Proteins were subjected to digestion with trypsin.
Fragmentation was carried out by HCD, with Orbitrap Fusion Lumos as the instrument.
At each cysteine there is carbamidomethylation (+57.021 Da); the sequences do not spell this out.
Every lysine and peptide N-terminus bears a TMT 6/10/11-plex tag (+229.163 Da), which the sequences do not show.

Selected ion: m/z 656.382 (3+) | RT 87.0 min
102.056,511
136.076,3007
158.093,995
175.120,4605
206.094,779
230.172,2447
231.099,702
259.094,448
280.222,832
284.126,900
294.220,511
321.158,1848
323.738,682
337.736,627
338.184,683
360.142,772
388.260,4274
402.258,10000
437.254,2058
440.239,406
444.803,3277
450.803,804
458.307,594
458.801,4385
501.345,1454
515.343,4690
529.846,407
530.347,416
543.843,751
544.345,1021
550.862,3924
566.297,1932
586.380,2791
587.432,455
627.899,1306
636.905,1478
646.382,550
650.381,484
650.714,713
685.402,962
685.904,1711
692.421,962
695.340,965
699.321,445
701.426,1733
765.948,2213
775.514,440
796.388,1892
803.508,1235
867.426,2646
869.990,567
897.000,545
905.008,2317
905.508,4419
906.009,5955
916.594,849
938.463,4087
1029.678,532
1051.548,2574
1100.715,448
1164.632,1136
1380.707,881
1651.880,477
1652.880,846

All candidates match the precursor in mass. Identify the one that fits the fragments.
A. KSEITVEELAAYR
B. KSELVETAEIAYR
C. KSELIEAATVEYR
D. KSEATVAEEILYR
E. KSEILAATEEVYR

Candidate E: KSEILAATEEVYR.

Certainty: 99%
Fragment matches: {"175.120": "y1", "338.184": "y2", "437.254": "y3", "566.297": "y4", "695.340": "y5", "796.388": "y6", "867.426": "y7", "938.463": "y8", "1051.548": "y9", "1164.632": "y10", "1380.707": "y12", "587.432": "b1", "294.220": "b1++", "337.736": "b2++", "803.508": "b3", "402.258": "b3++", "916.594": "b4", "458.801": "b4++", "1029.678": "b5", "515.343": "b5++", "1100.715": "b6", "550.862": "b6++", "586.380": "b7++", "636.905": "b8++", "701.426": "b9++", "765.948": "b10++", "158.093": "y1-NH3", "321.158": "y2-NH3", "627.899": "b8-H2O++", "692.421": "b9-H2O++", "775.514": "a3", "650.381": "precursor-H2O+++", "231.099": "internal-TE", "259.094": "internal-EE", "360.142": "internal-TEE", "102.056": "imm(E)", "136.076": "imm(Y)", "230.172": "tag ion", "650.714": "precursor-H2O+++ 13C"}